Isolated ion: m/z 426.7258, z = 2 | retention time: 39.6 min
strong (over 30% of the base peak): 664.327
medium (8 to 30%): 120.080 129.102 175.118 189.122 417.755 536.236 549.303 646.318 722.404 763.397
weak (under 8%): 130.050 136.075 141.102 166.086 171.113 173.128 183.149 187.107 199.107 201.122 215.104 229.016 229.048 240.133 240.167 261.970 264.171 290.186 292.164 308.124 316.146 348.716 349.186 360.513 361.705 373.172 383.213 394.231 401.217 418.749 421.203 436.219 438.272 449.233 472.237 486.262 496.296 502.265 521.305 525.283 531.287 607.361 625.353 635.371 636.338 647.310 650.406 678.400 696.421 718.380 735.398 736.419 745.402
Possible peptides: {"KYGSLDVA": "99%"}
Monoisotopic mass: 851.4389 Da
Precursor mass error: -2.2 ppm
Protein's organism: Homo sapiens
Residues the ladder does not order: K1-Y2
Ions assigned: 136.075 imm Y | 171.113 y2-H2O | 173.128 SL-CO internal | 187.107 DV-CO internal | 189.122 y2 | 201.122 SL internal | 215.104 DV internal | 264.171 a2 | 292.164 b2 | 308.124 YGS internal | 349.186 b3 | 373.172 GSLD internal | 436.219 b4 | 521.305 a5 | 531.287 b5-H2O | 549.303 b5 | 636.338 a6 | 646.318 b6-H2O | 664.327 b6 | 735.398 a7 | 763.397 b7

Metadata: The material is from Homo sapiens. enzyme=Lys-N. These are HCD spectra acquired on Orbitrap Eclipse.